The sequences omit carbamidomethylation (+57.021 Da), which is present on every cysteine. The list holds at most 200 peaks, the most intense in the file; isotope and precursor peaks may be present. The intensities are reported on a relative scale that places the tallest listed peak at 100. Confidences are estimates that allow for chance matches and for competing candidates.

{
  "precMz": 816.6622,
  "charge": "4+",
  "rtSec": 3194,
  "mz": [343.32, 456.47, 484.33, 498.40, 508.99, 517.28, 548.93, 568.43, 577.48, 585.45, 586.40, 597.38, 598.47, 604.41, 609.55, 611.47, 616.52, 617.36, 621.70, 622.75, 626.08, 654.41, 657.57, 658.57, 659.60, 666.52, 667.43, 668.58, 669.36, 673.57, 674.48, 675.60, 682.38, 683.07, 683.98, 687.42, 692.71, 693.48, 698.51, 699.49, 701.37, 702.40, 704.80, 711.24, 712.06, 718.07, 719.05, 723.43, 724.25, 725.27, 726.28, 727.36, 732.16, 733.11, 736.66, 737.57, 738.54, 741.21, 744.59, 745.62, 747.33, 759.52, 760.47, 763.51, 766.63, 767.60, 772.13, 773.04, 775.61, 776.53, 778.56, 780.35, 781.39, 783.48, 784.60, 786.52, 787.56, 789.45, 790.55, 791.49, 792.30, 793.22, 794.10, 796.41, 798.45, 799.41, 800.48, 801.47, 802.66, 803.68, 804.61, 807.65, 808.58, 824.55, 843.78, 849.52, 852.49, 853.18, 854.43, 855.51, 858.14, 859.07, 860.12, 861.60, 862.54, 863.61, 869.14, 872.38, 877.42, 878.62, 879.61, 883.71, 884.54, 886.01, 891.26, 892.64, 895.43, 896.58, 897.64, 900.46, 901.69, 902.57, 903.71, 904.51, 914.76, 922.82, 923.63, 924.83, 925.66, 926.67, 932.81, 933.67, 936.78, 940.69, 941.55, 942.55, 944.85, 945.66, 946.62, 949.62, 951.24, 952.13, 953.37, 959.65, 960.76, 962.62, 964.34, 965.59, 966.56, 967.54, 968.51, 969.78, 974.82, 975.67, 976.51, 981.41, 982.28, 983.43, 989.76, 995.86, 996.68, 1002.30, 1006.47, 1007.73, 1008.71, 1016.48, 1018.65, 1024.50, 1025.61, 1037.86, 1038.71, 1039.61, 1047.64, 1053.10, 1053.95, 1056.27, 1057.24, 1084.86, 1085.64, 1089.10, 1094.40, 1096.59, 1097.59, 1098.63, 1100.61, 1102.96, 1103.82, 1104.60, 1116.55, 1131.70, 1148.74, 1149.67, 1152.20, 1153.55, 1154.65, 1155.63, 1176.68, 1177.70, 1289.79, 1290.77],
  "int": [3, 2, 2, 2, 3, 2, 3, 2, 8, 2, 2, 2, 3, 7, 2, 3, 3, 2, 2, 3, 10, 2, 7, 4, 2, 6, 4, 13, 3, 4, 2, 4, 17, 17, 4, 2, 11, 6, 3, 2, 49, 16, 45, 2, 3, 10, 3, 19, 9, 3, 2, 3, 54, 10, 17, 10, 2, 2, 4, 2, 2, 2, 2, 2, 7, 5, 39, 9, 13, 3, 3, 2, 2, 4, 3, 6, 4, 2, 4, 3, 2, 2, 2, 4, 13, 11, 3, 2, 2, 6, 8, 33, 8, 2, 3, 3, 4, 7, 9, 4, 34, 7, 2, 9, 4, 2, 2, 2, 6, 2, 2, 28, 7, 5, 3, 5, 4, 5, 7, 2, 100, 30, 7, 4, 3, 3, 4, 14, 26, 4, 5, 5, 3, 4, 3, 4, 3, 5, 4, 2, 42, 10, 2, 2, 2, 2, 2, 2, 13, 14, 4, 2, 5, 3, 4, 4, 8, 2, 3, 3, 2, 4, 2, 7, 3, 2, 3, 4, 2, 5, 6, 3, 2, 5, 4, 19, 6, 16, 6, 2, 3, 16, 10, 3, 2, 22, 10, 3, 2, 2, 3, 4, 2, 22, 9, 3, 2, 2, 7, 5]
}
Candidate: LFQQHAELEGPLVSTAASAAAASAEDLSSHVR, 0.90
Molecular formula: C140H223N41O49; Calculated monoisotopic mass: 3262.6218 Da; Error: -0.7 ppm; Explained intensity: 38%; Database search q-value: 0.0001; Precursor neutral mass: 3262.620 Da; Order not shown by the fragments: L1-Q4, A6-E7, S18-A22, S23-R32
Fragment annotation:
517.28,b(4)
626.08,b(11)(2+)
654.41,b(5)
682.38,b(12)(2+)
704.80,y(22)(3+)
732.16,b(13)(2+)
736.66,y(15)(2+)
772.13,y(16)(2+)
775.61,b(14)(2+)
807.65,y(17)(2+)
854.43,b(7)
855.51,b(7) isotope
858.14,y(18)(2+)
861.60,b(16)(2+)
901.69,y(19)(2+)
951.24,y(20)(2+)
967.54,b(8)
968.51,b(8) isotope
1056.27,y(22)(2+)
1084.86,y(23)(2+)
1096.59,b(9)
1097.59,b(9) isotope
1100.61,y(10)
1153.55,b(10)
1154.65,b(10) isotope

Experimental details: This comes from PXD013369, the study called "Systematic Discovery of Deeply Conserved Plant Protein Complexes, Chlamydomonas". Sample origin: Chlamydomonas reinhardtii. Sample details: run type: fraction series; material: whole cells; fraction: 50. Proteolysis was carried out with trypsin. Fragment ions were generated by CID. Fragment m/z values are accurate only to about 0.5.